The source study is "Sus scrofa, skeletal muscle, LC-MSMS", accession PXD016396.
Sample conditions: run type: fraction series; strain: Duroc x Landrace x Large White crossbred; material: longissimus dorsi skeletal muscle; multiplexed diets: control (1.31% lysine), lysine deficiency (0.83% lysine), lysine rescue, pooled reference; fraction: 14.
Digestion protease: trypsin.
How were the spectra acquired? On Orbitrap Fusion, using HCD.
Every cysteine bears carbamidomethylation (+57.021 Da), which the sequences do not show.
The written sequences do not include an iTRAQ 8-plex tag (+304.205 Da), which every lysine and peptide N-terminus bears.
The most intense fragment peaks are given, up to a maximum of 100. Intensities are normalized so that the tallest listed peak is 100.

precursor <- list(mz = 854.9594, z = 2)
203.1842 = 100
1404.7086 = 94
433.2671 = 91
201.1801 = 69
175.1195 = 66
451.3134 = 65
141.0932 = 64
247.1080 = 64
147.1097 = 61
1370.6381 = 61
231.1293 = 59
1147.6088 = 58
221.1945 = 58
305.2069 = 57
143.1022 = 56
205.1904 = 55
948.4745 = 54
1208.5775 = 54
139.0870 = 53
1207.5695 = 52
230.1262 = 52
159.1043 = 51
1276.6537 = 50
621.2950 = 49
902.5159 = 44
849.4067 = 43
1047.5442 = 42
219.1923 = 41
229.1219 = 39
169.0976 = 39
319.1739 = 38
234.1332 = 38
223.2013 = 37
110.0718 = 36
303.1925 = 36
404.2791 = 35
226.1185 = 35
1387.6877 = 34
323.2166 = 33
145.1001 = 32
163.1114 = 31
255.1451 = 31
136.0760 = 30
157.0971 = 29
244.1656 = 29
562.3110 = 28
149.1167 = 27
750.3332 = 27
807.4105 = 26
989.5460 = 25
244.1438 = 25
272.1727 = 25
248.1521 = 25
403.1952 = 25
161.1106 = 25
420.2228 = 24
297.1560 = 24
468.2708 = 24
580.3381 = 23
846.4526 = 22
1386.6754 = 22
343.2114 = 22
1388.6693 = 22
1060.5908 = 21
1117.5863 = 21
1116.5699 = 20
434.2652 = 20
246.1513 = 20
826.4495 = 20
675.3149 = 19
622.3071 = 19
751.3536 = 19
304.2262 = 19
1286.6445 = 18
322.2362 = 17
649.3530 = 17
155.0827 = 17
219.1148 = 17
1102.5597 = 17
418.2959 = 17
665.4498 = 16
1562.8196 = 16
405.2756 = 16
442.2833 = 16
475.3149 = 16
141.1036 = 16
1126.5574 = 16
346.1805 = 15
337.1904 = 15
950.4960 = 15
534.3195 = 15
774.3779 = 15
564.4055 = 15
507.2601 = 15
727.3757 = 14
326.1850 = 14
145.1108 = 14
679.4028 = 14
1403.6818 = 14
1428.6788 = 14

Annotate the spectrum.
175.1195 = y1 +R; 272.1727 = y2 +P; 343.2114 = y3 +A; 442.2833 = y4 +V; 902.5159 = y8; 989.5460 = y9 +S; 1060.5908 = y10 +A; 1147.6088 = y11 +S; 1276.6537 = y12 +E; 433.2671 = b1 +Q; 562.3110 = b2 +E; 649.3530 = b3 +S; 807.4105 = b5 +AS; 255.1451 = y2-17; 326.1850 = y3-17; 405.2756 = a1; 534.3195 = a2; 846.4526 = parent-17^2; 136.0760 = Imm-Y

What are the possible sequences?
QESASPSYLVAPR - 99%

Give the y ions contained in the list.
y1, y2, y3, y4, y8, y9, y10, y11 and y12.

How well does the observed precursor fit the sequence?
Theoretical m/z = 854.9622, thus error = -3.3 ppm.